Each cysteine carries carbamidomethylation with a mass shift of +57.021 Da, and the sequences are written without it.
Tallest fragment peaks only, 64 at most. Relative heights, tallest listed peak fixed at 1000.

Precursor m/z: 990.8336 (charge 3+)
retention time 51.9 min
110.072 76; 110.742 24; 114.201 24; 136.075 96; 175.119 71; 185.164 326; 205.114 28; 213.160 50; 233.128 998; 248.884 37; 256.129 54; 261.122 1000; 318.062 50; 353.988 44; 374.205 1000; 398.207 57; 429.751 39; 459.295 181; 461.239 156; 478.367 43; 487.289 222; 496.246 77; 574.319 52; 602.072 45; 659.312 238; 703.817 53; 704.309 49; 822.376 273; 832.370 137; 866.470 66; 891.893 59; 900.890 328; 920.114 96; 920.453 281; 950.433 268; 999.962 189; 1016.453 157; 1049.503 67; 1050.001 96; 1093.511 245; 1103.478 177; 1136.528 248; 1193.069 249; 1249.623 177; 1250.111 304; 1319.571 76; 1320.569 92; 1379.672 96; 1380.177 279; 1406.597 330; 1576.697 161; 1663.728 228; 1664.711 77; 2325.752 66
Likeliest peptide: LVPYLLSSVVVHSGISSESGHYYSYAR
Certainty: confident
Other candidates: n/a
Calculated mass: 2969.4923 Da | Precursor error: -4.5 ppm | Share of listed intensity explained: 84% | Taxon: Homo sapiens | Precursor neutral mass: 2969.479 Da | Order taken from the database: L1-V2, P3-Y4, G14-I15, S17-E18, G20-H21, Y25-A26
Assignments:
- y1 +R, 175.119
- y3(2+) +YA, 205.114
- y4 +S, 496.246
- y5 +Y, 659.312
- y6 +Y, 822.376
- y8 +GH, 1016.453
- y9 +S, 1103.478
- y11 +SE, 1319.571
- y12 +S, 1406.597
- y14 +GI, 1576.697
- y15 +S, 1663.728
- y15(2+), 832.370
- y16(2+) +H, 900.890
- y17(2+) +V, 950.433
- y18(2+) +V, 999.962
- y19(2+) +V, 1049.503
- y21(2+) +SS, 1136.528
- y22(2+) +L, 1193.069
- y23(2+) +L, 1249.623
- y25(2+) +PY, 1379.672
- y25(3+), 920.114
- b2 +LV, 213.160
- y16-H2O(2+), 891.893
- a2, 185.164
- internal PY-CO, 233.128
- internal PY, 261.122
- internal PYL, 374.205
- internal PYLL, 487.289
- internal PYLLS, 574.319
- imm H, 110.072
- imm Y, 136.075
- y25(3+) M+1, 920.453
- y19(2+) M+1, 1050.001
- y11 M+1, 1320.569
- y25(2+) M+1, 1380.177

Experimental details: Origin (species): Homo sapiens. Digestion: trypsin. Fragmentation type: HCD.